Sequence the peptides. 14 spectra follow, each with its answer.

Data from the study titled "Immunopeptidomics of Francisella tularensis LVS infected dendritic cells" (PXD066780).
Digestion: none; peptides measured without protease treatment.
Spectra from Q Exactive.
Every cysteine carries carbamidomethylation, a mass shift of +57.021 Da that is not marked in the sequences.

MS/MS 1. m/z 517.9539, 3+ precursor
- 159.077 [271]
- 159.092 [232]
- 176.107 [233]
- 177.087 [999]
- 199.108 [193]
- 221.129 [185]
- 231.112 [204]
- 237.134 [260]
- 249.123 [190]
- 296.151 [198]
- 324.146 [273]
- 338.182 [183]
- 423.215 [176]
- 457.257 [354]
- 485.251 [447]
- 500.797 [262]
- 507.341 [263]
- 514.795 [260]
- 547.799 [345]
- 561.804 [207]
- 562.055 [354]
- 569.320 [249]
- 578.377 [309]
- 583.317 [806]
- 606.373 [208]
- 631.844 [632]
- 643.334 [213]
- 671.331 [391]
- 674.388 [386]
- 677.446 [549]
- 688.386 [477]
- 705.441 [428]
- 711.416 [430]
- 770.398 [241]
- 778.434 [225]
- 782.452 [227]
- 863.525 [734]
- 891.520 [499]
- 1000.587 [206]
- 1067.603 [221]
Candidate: FTVHWVAPRAPITG
Conf.: secure, 99%
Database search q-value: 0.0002 | Stretches of unproven order: F1-T2, V3-H4, P8-R9, T13-G14
Peak annotations:
- 159.077 [271] y2-H2O
- 159.092 [232] immonium W
- 176.107 [233] ?
- 177.087 [999] y2
- 199.108 [193] ?
- 221.129 [185] a2
- 231.112 [204] b2-H2O
- 237.134 [260] internal-VH
- 249.123 [190] b2
- 296.151 [198] internal-HW-CO
- 324.146 [273] internal-HW
- 338.182 [183] internal-TVH
- 423.215 [176] internal-VHW
- 457.257 [354] a4
- 485.251 [447] b4
- 500.797 [262] ?
- 507.341 [263] ?
- 514.795 [260] ?
- 547.799 [345] b9++
- 561.804 [207] ?
- 562.055 [354] ?
- 569.320 [249] ?
- 578.377 [309] ?
- 583.317 [806] b10++
- 606.373 [208] ?
- 631.844 [632] b11++
- 643.334 [213] a5
- 671.331 [391] b5
- 674.388 [386] ?
- 677.446 [549] ?
- 688.386 [477] b12++
- 705.441 [428] ?
- 711.416 [430] y7
- 770.398 [241] b6
- 778.434 [225] ?
- 782.452 [227] y8
- 863.525 [734] ?
- 891.520 [499] ?
- 1000.587 [206] ?
- 1067.603 [221] y10

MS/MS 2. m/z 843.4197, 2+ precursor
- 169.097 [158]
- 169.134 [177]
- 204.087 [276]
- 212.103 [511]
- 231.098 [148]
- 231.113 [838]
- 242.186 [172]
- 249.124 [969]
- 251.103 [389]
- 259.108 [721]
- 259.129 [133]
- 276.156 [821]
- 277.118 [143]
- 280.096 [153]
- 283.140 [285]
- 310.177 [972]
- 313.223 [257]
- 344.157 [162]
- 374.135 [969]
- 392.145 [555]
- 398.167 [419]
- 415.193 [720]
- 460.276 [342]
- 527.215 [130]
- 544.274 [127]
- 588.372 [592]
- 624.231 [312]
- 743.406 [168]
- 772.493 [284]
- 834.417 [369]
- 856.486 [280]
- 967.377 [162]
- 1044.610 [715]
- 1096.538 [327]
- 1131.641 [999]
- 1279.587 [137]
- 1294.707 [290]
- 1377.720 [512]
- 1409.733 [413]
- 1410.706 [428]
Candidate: EFDYSGSQAIKALKE
Conf.: secure, 99%
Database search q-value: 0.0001 | Stretches of unproven order: E1-F2, G6-Q8, A9-I10, A12-L13, K14-E15
Peak annotations:
- 169.097 [158] ?
- 169.134 [177] ?
- 204.087 [276] ?
- 212.103 [511] ?
- 231.098 [148] ?
- 231.113 [838] ?
- 242.186 [172] internal-IK
- 249.124 [969] a2
- 251.103 [389] internal-YS
- 259.108 [721] b2-H2O
- 259.129 [133] y2-NH3
- 276.156 [821] y2
- 277.118 [143] b2
- 280.096 [153] ?
- 283.140 [285] ?
- 310.177 [972] ?
- 313.223 [257] internal-AIK
- 344.157 [162] internal-GSQA
- 374.135 [969] b3-H2O
- 392.145 [555] b3
- 398.167 [419] ?
- 415.193 [720] ?
- 460.276 [342] y4
- 527.215 [130] ?
- 544.274 [127] ?
- 588.372 [592] y5
- 624.231 [312] b5-H2O
- 743.406 [168] ?
- 772.493 [284] y7
- 834.417 [369] p-H2O++
- 856.486 [280] ?
- 967.377 [162] b9-H2O
- 1044.610 [715] y10
- 1096.538 [327] ?
- 1131.641 [999] y11
- 1279.587 [137] b12-H2O
- 1294.707 [290] y12
- 1377.720 [512] ?
- 1409.733 [413] y13
- 1410.706 [428] b13

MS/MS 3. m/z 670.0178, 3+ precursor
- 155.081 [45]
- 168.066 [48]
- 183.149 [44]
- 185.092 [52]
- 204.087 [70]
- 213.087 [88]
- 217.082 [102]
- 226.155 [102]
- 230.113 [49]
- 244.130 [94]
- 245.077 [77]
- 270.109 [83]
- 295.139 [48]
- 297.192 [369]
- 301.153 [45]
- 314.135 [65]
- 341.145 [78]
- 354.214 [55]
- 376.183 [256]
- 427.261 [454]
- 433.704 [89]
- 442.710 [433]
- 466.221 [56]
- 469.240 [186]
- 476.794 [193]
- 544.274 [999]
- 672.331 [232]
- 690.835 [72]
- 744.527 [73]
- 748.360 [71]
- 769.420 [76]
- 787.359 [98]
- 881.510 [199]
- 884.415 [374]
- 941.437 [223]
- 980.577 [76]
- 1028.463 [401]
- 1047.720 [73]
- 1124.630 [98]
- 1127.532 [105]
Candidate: DEKKGPLIVSGPDGAPAKGDG
Conf.: probable, 90%
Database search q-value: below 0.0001 | Stretches of unproven order: D1-E2, K3-I8, G14-A15, P16-A17, K18-G21
Peak annotations:
- 155.081 [45] internal-GP
- 168.066 [48] ?
- 183.149 [44] ?
- 185.092 [52] internal-PD-CO
- 204.087 [70] ?
- 213.087 [88] internal-PD
- 217.082 [102] a2
- 226.155 [102] ?
- 230.113 [49] ?
- 244.130 [94] internal-VSG
- 245.077 [77] b2
- 270.109 [83] internal-GPD
- 295.139 [48] ?
- 297.192 [369] internal-PAK
- 301.153 [45] internal-KGD
- 314.135 [65] ?
- 341.145 [78] internal-PDGA
- 354.214 [55] internal-PAKG
- 376.183 [256] y4
- 427.261 [454] ?
- 433.704 [89] y10-H2O++
- 442.710 [433] y10++
- 466.221 [56] ?
- 469.240 [186] internal-PAKGD
- 476.794 [193] ?
- 544.274 [999] y6
- 672.331 [232] y8
- 690.835 [72] ?
- 744.527 [73] ?
- 748.360 [71] ?
- 769.420 [76] ?
- 787.359 [98] y9
- 881.510 [199] b8
- 884.415 [374] y10
- 941.437 [223] y11
- 980.577 [76] b9
- 1028.463 [401] y12
- 1047.720 [73] ?
- 1124.630 [98] b11
- 1127.532 [105] y13

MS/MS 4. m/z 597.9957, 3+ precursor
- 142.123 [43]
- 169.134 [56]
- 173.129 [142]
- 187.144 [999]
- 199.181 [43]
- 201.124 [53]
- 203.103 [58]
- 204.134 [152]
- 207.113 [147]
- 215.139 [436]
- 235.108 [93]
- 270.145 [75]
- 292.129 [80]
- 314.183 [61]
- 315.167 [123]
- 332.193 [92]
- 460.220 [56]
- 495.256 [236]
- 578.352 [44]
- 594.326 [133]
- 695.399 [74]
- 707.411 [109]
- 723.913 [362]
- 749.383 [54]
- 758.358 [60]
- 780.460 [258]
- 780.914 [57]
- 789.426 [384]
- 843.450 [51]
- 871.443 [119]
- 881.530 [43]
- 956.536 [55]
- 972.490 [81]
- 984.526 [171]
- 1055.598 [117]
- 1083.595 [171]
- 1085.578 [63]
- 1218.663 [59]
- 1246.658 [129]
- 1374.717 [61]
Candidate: TIEFRGPNGLLVYQGK
Conf.: probable, 90%
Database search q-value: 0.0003 | Stretches of unproven order: T1-I2, E3-G9, G15-K16
Peak annotations:
- 142.123 [43] ?
- 169.134 [56] ?
- 173.129 [142] ?
- 187.144 [999] a2
- 199.181 [43] ?
- 201.124 [53] ?
- 203.103 [58] ?
- 204.134 [152] y2
- 207.113 [147] ?
- 215.139 [436] b2
- 235.108 [93] ?
- 270.145 [75] ?
- 292.129 [80] internal-YQ
- 314.183 [61] y3-H2O
- 315.167 [123] y3-NH3
- 332.193 [92] y3
- 460.220 [56] ?
- 495.256 [236] y4
- 578.352 [44] ?
- 594.326 [133] y5
- 695.399 [74] ?
- 707.411 [109] y6
- 723.913 [362] ?
- 749.383 [54] ?
- 758.358 [60] ?
- 780.460 [258] ?
- 780.914 [57] y14-NH3++
- 789.426 [384] y14++
- 843.450 [51] ?
- 871.443 [119] ?
- 881.530 [43] ?
- 956.536 [55] ?
- 972.490 [81] b9
- 984.526 [171] ?
- 1055.598 [117] ?
- 1083.595 [171] ?
- 1085.578 [63] b10
- 1218.663 [59] ?
- 1246.658 [129] ?
- 1374.717 [61] ?

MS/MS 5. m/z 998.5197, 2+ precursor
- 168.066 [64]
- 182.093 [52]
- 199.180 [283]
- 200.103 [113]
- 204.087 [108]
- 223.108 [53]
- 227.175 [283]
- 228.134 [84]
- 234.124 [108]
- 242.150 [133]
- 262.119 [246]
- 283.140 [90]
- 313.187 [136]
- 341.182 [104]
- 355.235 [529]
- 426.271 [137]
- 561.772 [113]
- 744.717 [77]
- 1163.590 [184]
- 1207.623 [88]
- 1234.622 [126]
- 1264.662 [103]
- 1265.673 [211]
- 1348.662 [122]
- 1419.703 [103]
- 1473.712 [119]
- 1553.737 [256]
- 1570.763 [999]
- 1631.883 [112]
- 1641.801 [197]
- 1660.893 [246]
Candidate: ILQAPFYTRSSPNALNFG
Conf.: probable, 90%
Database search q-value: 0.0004 | Stretches of unproven order: F6-Y7, T8-S11, P12-N16, F17-G18
Peak annotations:
- 168.066 [64] ?
- 182.093 [52] ?
- 199.180 [283] a2
- 200.103 [113] internal-QA
- 204.087 [108] ?
- 223.108 [53] y2
- 227.175 [283] b2
- 228.134 [84] internal-LN
- 234.124 [108] internal-NF-CO
- 242.150 [133] internal-LQ
- 262.119 [246] internal-NF
- 283.140 [90] internal-PNA
- 313.187 [136] internal-LQA
- 341.182 [104] ?
- 355.235 [529] b3
- 426.271 [137] b4
- 561.772 [113] ?
- 744.717 [77] ?
- 1163.590 [184] y11
- 1207.623 [88] ?
- 1234.622 [126] ?
- 1264.662 [103] b11
- 1265.673 [211] ?
- 1348.662 [122] ?
- 1419.703 [103] ?
- 1473.712 [119] y13
- 1553.737 [256] y14-NH3
- 1570.763 [999] y14
- 1631.883 [112] ?
- 1641.801 [197] y15
- 1660.893 [246] ?

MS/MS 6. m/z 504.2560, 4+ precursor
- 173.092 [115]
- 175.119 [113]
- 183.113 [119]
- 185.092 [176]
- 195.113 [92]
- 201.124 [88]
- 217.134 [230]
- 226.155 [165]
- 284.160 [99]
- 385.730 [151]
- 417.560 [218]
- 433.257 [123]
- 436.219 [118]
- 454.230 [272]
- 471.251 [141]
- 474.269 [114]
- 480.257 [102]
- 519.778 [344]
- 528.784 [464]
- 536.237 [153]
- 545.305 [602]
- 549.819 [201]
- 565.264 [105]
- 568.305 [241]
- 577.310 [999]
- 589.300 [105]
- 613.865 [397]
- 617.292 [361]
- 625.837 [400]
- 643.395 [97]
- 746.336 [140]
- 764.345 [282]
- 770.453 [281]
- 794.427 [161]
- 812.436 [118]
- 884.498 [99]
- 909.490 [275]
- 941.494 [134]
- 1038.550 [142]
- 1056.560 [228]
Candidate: EVKDYEPPFGSKVREHP
Conf.: probable, 90%
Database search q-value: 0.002 | Stretches of unproven order: E1-E6, G10-P17
Peak annotations:
- 173.092 [115] ?
- 175.119 [113] ?
- 183.113 [119] ?
- 185.092 [176] ?
- 195.113 [92] internal-PP
- 201.124 [88] a2
- 217.134 [230] ?
- 226.155 [165] ?
- 284.160 [99] ?
- 385.730 [151] ?
- 417.560 [218] y11+++
- 433.257 [123] ?
- 436.219 [118] ?
- 454.230 [272] b4-H2O
- 471.251 [141] ?
- 474.269 [114] ?
- 480.257 [102] ?
- 519.778 [344] y9-H2O++
- 528.784 [464] y9++
- 536.237 [153] internal-KDYE
- 545.305 [602] ?
- 549.819 [201] ?
- 565.264 [105] ?
- 568.305 [241] y10-H2O++
- 577.310 [999] y10++
- 589.300 [105] ?
- 613.865 [397] ?
- 617.292 [361] b5-H2O
- 625.837 [400] y11++
- 643.395 [97] ?
- 746.336 [140] b6-H2O
- 764.345 [282] b6
- 770.453 [281] ?
- 794.427 [161] ?
- 812.436 [118] ?
- 884.498 [99] ?
- 909.490 [275] y8
- 941.494 [134] ?
- 1038.550 [142] y9-H2O
- 1056.560 [228] y9

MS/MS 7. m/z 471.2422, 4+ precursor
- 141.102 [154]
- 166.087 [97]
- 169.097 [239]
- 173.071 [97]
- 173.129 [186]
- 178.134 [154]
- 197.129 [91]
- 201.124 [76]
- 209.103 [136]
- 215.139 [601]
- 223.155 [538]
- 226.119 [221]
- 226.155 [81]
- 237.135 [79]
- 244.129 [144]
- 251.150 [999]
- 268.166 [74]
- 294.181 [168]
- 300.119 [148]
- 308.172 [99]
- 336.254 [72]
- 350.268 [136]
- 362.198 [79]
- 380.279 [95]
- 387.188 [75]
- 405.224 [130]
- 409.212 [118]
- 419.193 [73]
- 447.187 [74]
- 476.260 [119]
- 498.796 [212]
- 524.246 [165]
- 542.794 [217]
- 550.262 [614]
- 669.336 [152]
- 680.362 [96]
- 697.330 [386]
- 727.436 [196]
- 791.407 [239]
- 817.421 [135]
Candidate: HLPSDFTPAVHASLDKF
Conf.: secure, 99%
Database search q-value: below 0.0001 | Stretches of unproven order: H1-L2, P3-D5, P8-V10, A12-L14
Peak annotations:
- 141.102 [154] internal-PA-CO
- 166.087 [97] y1
- 169.097 [239] internal-PA
- 173.071 [97] ?
- 173.129 [186] internal-SL-CO
- 178.134 [154] ?
- 197.129 [91] ?
- 201.124 [76] internal-SL
- 209.103 [136] internal-HA
- 215.139 [601] ?
- 223.155 [538] a2
- 226.119 [221] ?
- 226.155 [81] ?
- 237.135 [79] internal-VH
- 244.129 [144] internal-DK
- 251.150 [999] b2
- 268.166 [74] internal-PAV
- 294.181 [168] y2
- 300.119 [148] internal-PSD
- 308.172 [99] internal-AVH
- 336.254 [72] ?
- 350.268 [136] ?
- 362.198 [79] y10+++
- 380.279 [95] ?
- 387.188 [75] internal-ASLD
- 405.224 [130] internal-PAVH
- 409.212 [118] y3
- 419.193 [73] ?
- 447.187 [74] internal-PSDF
- 476.260 [119] internal-PAVHA
- 498.796 [212] ?
- 524.246 [165] ?
- 542.794 [217] y10++
- 550.262 [614] b5
- 669.336 [152] a6
- 680.362 [96] y6
- 697.330 [386] b6
- 727.436 [196] ?
- 791.407 [239] ?
- 817.421 [135] y7

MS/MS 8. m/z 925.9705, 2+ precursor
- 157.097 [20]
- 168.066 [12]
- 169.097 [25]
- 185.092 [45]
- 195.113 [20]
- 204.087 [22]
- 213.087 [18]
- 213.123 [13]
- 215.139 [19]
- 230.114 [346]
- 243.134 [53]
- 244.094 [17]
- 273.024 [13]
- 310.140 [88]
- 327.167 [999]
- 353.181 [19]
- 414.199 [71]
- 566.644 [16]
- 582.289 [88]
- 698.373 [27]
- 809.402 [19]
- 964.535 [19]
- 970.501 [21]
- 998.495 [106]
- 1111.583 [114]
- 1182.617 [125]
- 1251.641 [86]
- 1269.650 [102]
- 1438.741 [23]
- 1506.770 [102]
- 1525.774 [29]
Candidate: IEVDQIYHLASPASPPN
Conf.: secure, 99%
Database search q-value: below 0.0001 | Stretches of unproven order: I1-E2, V3-I6, Y7-H8, P12-A13, P16-N17
Peak annotations:
- 157.097 [20] internal-SP-CO
- 168.066 [12] ?
- 169.097 [25] internal-PA
- 185.092 [45] internal-SP
- 195.113 [20] internal-PP
- 204.087 [22] ?
- 213.087 [18] y2-NH3
- 213.123 [13] ?
- 215.139 [19] a2
- 230.114 [346] y2
- 243.134 [53] b2
- 244.094 [17] internal-DQ
- 273.024 [13] ?
- 310.140 [88] y3-NH3
- 327.167 [999] y3
- 353.181 [19] internal-PASP
- 414.199 [71] y4
- 566.644 [16] ?
- 582.289 [88] y6
- 698.373 [27] b6
- 809.402 [19] ?
- 964.535 [19] ?
- 970.501 [21] a8
- 998.495 [106] b8
- 1111.583 [114] b9
- 1182.617 [125] b10
- 1251.641 [86] b11-H2O
- 1269.650 [102] b11
- 1438.741 [23] ?
- 1506.770 [102] b14-H2O
- 1525.774 [29] ?

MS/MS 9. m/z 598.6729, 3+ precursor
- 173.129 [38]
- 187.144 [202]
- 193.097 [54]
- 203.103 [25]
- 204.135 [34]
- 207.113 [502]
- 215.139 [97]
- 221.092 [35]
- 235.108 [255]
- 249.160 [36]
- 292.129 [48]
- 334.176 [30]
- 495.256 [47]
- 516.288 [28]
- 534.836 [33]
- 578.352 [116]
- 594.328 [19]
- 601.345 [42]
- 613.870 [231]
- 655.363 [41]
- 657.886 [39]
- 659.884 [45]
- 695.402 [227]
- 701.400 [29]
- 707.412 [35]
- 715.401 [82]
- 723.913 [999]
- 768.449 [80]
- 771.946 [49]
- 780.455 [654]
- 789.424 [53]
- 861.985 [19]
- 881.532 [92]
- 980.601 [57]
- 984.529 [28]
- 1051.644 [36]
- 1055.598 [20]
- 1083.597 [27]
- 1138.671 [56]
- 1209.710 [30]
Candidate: AYLGYASAVILRNRVQ
Conf.: secure, 99%
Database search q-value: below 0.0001 | Stretches of unproven order: A8-R12, N13-Q16
Peak annotations:
- 173.129 [38] ?
- 187.144 [202] ?
- 193.097 [54] internal-GY-CO
- 203.103 [25] ?
- 204.135 [34] ?
- 207.113 [502] a2
- 215.139 [97] ?
- 221.092 [35] internal-GY
- 235.108 [255] b2
- 249.160 [36] ?
- 292.129 [48] internal-GYA
- 334.176 [30] internal-YLG
- 495.256 [47] ?
- 516.288 [28] y4
- 534.836 [33] y9++
- 578.352 [116] y10++
- 594.328 [19] ?
- 601.345 [42] ?
- 613.870 [231] y11++
- 655.363 [41] y5-NH3
- 657.886 [39] ?
- 659.884 [45] ?
- 695.402 [227] y12++
- 701.400 [29] ?
- 707.412 [35] ?
- 715.401 [82] y13-NH3++
- 723.913 [999] y13++
- 768.449 [80] y6-NH3
- 771.946 [49] y14-NH3++
- 780.455 [654] y14++
- 789.424 [53] ?
- 861.985 [19] y15++
- 881.532 [92] y7-NH3
- 980.601 [57] y8-NH3
- 984.529 [28] ?
- 1051.644 [36] y9-NH3
- 1055.598 [20] ?
- 1083.597 [27] ?
- 1138.671 [56] y10-NH3
- 1209.710 [30] y11-NH3

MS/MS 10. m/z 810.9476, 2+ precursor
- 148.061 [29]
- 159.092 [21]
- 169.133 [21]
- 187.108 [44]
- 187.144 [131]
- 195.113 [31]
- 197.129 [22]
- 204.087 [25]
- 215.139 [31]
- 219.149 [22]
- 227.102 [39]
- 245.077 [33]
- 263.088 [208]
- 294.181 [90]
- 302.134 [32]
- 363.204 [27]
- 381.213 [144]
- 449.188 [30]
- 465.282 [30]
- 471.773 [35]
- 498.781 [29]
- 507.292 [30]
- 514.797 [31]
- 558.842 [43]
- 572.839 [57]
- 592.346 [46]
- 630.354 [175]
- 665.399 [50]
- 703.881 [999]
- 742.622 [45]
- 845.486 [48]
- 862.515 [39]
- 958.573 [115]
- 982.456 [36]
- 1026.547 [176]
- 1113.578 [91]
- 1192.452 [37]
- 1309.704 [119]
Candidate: TLPPVSPPKAALSVDE
Conf.: probable, 90%
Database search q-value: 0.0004 | Stretches of unproven order: T1-L2, P4-V5, P7-L12, S13-V14
Peak annotations:
- 148.061 [29] y1
- 159.092 [21] ?
- 169.133 [21] ?
- 187.108 [44] internal-VS
- 187.144 [131] a2
- 195.113 [31] internal-PP
- 197.129 [22] b2-H2O
- 204.087 [25] ?
- 215.139 [31] b2
- 219.149 [22] ?
- 227.102 [39] ?
- 245.077 [33] y2-H2O
- 263.088 [208] y2
- 294.181 [90] b3-H2O
- 302.134 [32] internal-SVD
- 363.204 [27] ?
- 381.213 [144] internal-PPVS
- 449.188 [30] y4
- 465.282 [30] internal-PPKAA
- 471.773 [35] ?
- 498.781 [29] ?
- 507.292 [30] ?
- 514.797 [31] ?
- 558.842 [43] ?
- 572.839 [57] ?
- 592.346 [46] ?
- 630.354 [175] ?
- 665.399 [50] ?
- 703.881 [999] y14++
- 742.622 [45] ?
- 845.486 [48] ?
- 862.515 [39] ?
- 958.573 [115] ?
- 982.456 [36] ?
- 1026.547 [176] y10
- 1113.578 [91] y11
- 1192.452 [37] ?
- 1309.704 [119] y13

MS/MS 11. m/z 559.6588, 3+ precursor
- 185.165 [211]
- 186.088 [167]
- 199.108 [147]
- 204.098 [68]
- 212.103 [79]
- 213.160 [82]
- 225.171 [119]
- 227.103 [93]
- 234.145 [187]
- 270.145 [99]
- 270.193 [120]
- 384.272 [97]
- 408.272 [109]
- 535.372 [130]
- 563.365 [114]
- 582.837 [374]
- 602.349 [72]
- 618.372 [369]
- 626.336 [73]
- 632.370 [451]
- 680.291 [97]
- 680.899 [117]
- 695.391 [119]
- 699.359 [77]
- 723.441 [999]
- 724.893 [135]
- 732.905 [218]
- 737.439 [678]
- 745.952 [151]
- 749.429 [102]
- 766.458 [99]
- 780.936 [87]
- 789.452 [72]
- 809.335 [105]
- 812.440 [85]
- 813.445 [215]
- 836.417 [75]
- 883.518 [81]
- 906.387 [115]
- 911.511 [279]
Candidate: VLVRWQEPRVPLQG
Conf.: secure, 99%
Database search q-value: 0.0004 | Stretches of unproven order: V3-E7, P8-R9, Q13-G14
Peak annotations:
- 185.165 [211] a2
- 186.088 [167] y2-H2O
- 199.108 [147] internal-EP-CO
- 204.098 [68] y2
- 212.103 [79] ?
- 213.160 [82] b2
- 225.171 [119] ?
- 227.103 [93] internal-EP
- 234.145 [187] ?
- 270.145 [99] ?
- 270.193 [120] ?
- 384.272 [97] ?
- 408.272 [109] ?
- 535.372 [130] ?
- 563.365 [114] internal-PRVPL
- 582.837 [374] b9++
- 602.349 [72] ?
- 618.372 [369] ?
- 626.336 [73] ?
- 632.370 [451] b10++
- 680.291 [97] ?
- 680.899 [117] b11++
- 695.391 [119] ?
- 699.359 [77] ?
- 723.441 [999] ?
- 724.893 [135] ?
- 732.905 [218] y12++
- 737.439 [678] b12++
- 745.952 [151] ?
- 749.429 [102] y7-NH3
- 766.458 [99] y7
- 780.936 [87] y13-NH3++
- 789.452 [72] y13++
- 809.335 [105] ?
- 812.440 [85] ?
- 813.445 [215] ?
- 836.417 [75] ?
- 883.518 [81] a7
- 906.387 [115] ?
- 911.511 [279] b7

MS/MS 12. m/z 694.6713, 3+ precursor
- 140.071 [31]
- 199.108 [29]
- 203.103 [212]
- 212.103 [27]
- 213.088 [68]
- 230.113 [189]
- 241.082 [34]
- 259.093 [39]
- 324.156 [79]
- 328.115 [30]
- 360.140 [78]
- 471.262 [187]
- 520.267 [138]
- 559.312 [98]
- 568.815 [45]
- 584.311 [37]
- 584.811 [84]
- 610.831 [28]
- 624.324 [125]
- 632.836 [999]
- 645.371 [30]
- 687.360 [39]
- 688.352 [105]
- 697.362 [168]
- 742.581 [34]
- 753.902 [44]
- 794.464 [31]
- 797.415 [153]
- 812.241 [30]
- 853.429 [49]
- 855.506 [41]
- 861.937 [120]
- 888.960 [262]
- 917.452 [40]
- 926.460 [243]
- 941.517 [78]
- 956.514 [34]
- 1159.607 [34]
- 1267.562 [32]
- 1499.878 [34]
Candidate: TEEESLEPPEPTPSVRRE
Conf.: probable, 90%
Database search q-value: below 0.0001 | Stretches of unproven order: T1-E2, P9-E10, P11-E18
Peak annotations:
- 140.071 [31] ?
- 199.108 [29] internal-PT
- 203.103 [212] a2
- 212.103 [27] ?
- 213.088 [68] b2-H2O
- 230.113 [189] ?
- 241.082 [34] internal-EE-H2O
- 259.093 [39] internal-EE
- 324.156 [79] internal-EPP
- 328.115 [30] ?
- 360.140 [78] b3
- 471.262 [187] y8++
- 520.267 [138] ?
- 559.312 [98] ?
- 568.815 [45] ?
- 584.311 [37] y10++
- 584.811 [84] ?
- 610.831 [28] ?
- 624.324 [125] y11-NH3++
- 632.836 [999] y11++
- 645.371 [30] ?
- 687.360 [39] ?
- 688.352 [105] y12-H2O++
- 697.362 [168] y12++
- 742.581 [34] ?
- 753.902 [44] y13++
- 794.464 [31] ?
- 797.415 [153] y14++
- 812.241 [30] ?
- 853.429 [49] y15-NH3++
- 855.506 [41] ?
- 861.937 [120] y15++
- 888.960 [262] ?
- 917.452 [40] y16-H2O++
- 926.460 [243] y16++
- 941.517 [78] y8
- 956.514 [34] ?
- 1159.607 [34] ?
- 1267.562 [32] ?
- 1499.878 [34] ?

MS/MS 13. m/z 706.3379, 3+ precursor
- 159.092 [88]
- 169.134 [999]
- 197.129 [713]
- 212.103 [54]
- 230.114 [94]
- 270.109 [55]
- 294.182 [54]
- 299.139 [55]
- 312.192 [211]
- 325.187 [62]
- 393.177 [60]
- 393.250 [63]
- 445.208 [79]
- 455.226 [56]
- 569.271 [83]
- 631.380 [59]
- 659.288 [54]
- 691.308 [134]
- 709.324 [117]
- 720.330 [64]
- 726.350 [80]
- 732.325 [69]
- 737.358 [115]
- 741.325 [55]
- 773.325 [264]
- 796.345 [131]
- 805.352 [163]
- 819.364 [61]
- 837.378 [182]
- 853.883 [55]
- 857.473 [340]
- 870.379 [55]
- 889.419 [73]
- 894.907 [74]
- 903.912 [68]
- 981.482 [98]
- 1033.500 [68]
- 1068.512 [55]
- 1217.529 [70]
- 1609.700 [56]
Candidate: GPDGKGM[Oxidation]NPPSYYTQPVPVP
Conf.: secure, 99%
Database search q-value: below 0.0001 | Stretches of unproven order: G1-D3, G4-K5, G6-M7, P10-Y12, Y13-T14, P18-P20
Peak annotations:
- 159.092 [88] ?
- 169.134 [999] ?
- 197.129 [713] y2-H2O
- 212.103 [54] ?
- 230.114 [94] ?
- 270.109 [55] b3
- 294.182 [54] y3-H2O
- 299.139 [55] ?
- 312.192 [211] y3
- 325.187 [62] internal-QPV
- 393.177 [60] internal-YTQ
- 393.250 [63] y4-H2O
- 445.208 [79] internal-PPSY
- 455.226 [56] b5
- 569.271 [83] ?
- 631.380 [59] ?
- 659.288 [54] b7
- 691.308 [134] ?
- 709.324 [117] b8-CH4SO
- 720.330 [64] ?
- 726.350 [80] ?
- 732.325 [69] b14-H2O++
- 737.358 [115] ?
- 741.325 [55] b14++
- 773.325 [264] b8
- 796.345 [131] b15-H2O++
- 805.352 [163] b15++
- 819.364 [61] ?
- 837.378 [182] ?
- 853.883 [55] b16++
- 857.473 [340] ?
- 870.379 [55] b9
- 889.419 [73] ?
- 894.907 [74] b17-NH3++
- 903.912 [68] ?
- 981.482 [98] ?
- 1033.500 [68] ?
- 1068.512 [55] ?
- 1217.529 [70] b12
- 1609.700 [56] b15

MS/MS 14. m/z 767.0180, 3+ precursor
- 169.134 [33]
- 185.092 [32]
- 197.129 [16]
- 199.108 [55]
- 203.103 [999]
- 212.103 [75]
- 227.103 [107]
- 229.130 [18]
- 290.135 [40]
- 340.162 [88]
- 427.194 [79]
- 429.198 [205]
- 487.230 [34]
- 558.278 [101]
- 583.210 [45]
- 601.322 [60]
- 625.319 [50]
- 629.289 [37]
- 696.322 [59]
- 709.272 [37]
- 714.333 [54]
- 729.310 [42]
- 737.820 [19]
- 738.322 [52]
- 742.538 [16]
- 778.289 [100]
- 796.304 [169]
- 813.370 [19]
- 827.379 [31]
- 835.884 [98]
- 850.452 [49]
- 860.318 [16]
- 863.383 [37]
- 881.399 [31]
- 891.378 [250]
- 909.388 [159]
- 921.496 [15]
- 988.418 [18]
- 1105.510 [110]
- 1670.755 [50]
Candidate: GTDDGHGGYKPFQNPVPNQSPS
Conf.: probable, 90%
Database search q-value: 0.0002 | Stretches of unproven order: G1-T2, D3-H6, G7-Y9, P11-N14, P15-V16, P17-Q19, P21-S22
Peak annotations:
- 169.134 [33] internal-PV-CO
- 185.092 [32] y2-H2O
- 197.129 [16] internal-PV
- 199.108 [55] ?
- 203.103 [999] y2
- 212.103 [75] internal-NP
- 227.103 [107] ?
- 229.130 [18] ?
- 290.135 [40] y3
- 340.162 [88] internal-QNP
- 427.194 [79] internal-PNQS
- 429.198 [205] ?
- 487.230 [34] internal-PFQN
- 558.278 [101] ?
- 583.210 [45] b6
- 601.322 [60] ?
- 625.319 [50] ?
- 629.289 [37] y6
- 696.322 [59] ?
- 709.272 [37] ?
- 714.333 [54] y20+++
- 729.310 [42] b14-NH3++
- 737.820 [19] b14++
- 738.322 [52] ?
- 742.538 [16] ?
- 778.289 [100] ?
- 796.304 [169] ?
- 813.370 [19] ?
- 827.379 [31] ?
- 835.884 [98] b16++
- 850.452 [49] ?
- 860.318 [16] b9
- 863.383 [37] ?
- 881.399 [31] ?
- 891.378 [250] ?
- 909.388 [159] ?
- 921.496 [15] ?
- 988.418 [18] b10
- 1105.510 [110] ?
- 1670.755 [50] b16